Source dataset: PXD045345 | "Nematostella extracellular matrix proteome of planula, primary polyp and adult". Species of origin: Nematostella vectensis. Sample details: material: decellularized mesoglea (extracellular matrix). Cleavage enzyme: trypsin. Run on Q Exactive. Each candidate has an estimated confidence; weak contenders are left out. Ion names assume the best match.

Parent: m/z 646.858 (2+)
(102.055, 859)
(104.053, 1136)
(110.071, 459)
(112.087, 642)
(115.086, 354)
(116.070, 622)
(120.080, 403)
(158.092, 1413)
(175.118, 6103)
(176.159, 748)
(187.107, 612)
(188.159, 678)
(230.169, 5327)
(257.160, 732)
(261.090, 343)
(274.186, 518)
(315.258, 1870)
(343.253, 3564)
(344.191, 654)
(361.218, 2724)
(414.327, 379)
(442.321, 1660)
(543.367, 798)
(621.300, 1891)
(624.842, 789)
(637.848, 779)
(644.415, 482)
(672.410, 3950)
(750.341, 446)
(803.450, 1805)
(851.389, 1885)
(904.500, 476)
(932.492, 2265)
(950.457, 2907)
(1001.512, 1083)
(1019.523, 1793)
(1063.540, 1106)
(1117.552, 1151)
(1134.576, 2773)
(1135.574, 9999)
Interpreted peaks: {"y(1)+": 175.118, "y(2)+": 274.186, "y(3)+": 361.218, "y(5)+": 621.300, "y(6)+": 750.341, "y(7)+": 851.389, "y(8)+": 950.457, "b(1)+": 343.253, "b(2)+": 442.321, "b(3)+": 543.367, "b(4)+": 672.410, "b(5)+": 803.450, "b(6)+": 932.492, "b(7)+": 1019.523, "y(1)-NH3+": 158.092, "y(2)-NH3+": 257.160, "y(3)-NH3+": 344.191, "b(7)-H2O+": 1001.512, "a(1)+": 315.258, "a(2)+": 414.327, "a(4)+": 644.415, "a(6)+": 904.500, "precursor-H2O++": 637.848, "SV internal": 187.107, "EM internal": 261.090, "imm E": 102.055, "imm M": 104.053, "imm R-NH3": 112.087, "cleaved tag": 230.169}
Best candidate: [+229.1629]-LVTEMESVR (secure)
Modifications: a TMT 6/10/11-plex tag on the N-terminus
Calculated monoisotopic mass: 1291.7009 Da
Intensity explained: 72%
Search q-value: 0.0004
Taxon: Nematostella vectensis
Neutral mass: 1291.701 Da